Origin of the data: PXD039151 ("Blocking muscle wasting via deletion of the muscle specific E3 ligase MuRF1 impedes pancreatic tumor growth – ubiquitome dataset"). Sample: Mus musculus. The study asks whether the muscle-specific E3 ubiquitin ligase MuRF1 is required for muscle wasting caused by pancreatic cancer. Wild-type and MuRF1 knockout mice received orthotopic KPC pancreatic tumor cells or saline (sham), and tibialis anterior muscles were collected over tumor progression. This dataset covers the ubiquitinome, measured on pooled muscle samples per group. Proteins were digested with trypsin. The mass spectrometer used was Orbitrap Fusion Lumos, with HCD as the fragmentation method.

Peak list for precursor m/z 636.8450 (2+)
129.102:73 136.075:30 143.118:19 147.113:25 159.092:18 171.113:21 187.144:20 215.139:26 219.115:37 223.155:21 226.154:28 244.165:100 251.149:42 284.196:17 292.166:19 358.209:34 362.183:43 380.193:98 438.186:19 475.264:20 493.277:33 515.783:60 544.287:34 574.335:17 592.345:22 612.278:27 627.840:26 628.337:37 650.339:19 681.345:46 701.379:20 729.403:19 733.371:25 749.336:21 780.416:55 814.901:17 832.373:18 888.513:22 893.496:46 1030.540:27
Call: ELHLVHWNPK, probability 99%
Mods: none; Calculated mass: 1271.6775 Da; Mass error: -1.6 ppm; Explained intensity: 72%; Bond coverage: 8 of 9; Source protein: Carbonic anhydrase 3 (Ca3, P16015); Residues: 117-126; Organism: Mus musculus; Precursor neutral mass: 1271.675 Da
What each peak is: {"y1-H2O": 129.102, "y1": 147.113, "immonium W": 159.092, "a2": 215.139, "int. LH-CO": 223.155, "y2-H2O": 226.154, "y2": 244.165, "int. LH": 251.149, "y3": 358.209, "b3-H2O": 362.183, "b3": 380.193, "int. HWN": 438.186, "b4-H2O": 475.264, "b4": 493.277, "y8++": 515.783, "y4": 544.287, "b5-H2O": 574.335, "b5": 592.345, "parent-H2O++": 627.840, "parent-NH3++": 628.337, "y5": 681.345, "b6": 729.403, "y6": 780.416, "y7": 893.496}